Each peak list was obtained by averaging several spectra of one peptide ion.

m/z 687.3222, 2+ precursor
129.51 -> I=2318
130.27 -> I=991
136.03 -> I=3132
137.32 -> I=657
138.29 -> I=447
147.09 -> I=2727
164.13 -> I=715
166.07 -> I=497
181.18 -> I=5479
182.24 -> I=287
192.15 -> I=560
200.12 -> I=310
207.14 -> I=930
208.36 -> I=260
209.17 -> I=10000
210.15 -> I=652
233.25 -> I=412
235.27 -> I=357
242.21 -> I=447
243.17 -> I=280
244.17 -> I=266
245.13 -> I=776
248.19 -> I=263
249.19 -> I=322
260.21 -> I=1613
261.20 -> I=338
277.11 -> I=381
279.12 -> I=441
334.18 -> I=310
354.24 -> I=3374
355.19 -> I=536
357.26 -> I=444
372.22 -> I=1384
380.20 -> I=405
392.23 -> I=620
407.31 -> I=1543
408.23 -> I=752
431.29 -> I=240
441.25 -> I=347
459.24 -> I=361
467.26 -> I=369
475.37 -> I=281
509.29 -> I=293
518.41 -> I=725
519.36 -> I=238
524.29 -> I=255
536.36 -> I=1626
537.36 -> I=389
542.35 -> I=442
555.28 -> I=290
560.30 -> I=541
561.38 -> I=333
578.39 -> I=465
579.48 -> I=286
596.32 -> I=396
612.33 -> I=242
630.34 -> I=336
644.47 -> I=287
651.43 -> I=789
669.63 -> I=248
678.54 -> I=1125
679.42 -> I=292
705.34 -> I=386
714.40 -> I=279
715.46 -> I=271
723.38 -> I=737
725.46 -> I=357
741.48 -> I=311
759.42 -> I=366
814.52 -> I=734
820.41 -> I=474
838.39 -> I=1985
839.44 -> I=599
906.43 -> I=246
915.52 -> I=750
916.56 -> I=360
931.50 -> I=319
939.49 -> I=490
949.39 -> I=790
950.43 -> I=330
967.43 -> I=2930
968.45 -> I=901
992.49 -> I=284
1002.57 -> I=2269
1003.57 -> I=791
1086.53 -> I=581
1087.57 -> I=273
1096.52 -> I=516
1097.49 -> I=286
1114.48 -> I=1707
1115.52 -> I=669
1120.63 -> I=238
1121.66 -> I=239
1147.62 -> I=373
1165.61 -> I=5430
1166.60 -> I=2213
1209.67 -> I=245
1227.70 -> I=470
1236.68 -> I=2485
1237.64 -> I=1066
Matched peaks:
136.03	immonium Y
147.09	y1
181.18	a2
209.17	b2
242.21	y2-H2O
260.21	y2
354.24	b3-H2O
355.19	b3-H2O M+1
372.22	b3
407.31	y3
431.29	a4
441.25	b4-H2O
459.24	b4
518.41	y4-H2O
536.36	y4
537.36	y4 M+1
542.35	b5-H2O
560.30	b5
651.43	y5
678.54	precursor-H2O++
705.34	b6-H2O
723.38	b6
814.52	y6
820.41	b7-H2O
838.39	b7
839.44	b7 M+1
915.52	y7
916.56	y7 M+1
949.39	b8-H2O
950.43	b8-H2O M+1
967.43	b8
968.45	b8 M+1
1002.57	y8
1003.57	y8 M+1
1086.53	a9
1096.52	b9-H2O
1097.49	b9-H2O M+1
1114.48	b9
1115.52	b9 M+1
1147.62	y9-H2O
1165.61	y9
1166.60	y9 M+1
1209.67	b10-H2O
1227.70	b10
1236.68	y10
1237.64	y10 M+1
Likeliest peptide: HAYSTYDEFLK
Probability: 0.99
Lower-ranked matches: -
Modified residues: none
Intensity explained: 74%
Residues the ladder does not order: none

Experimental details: organism=Zea mays. Fragmentation type: HCD. Fragment masses are of low resolution, good to about 0.5 m/z.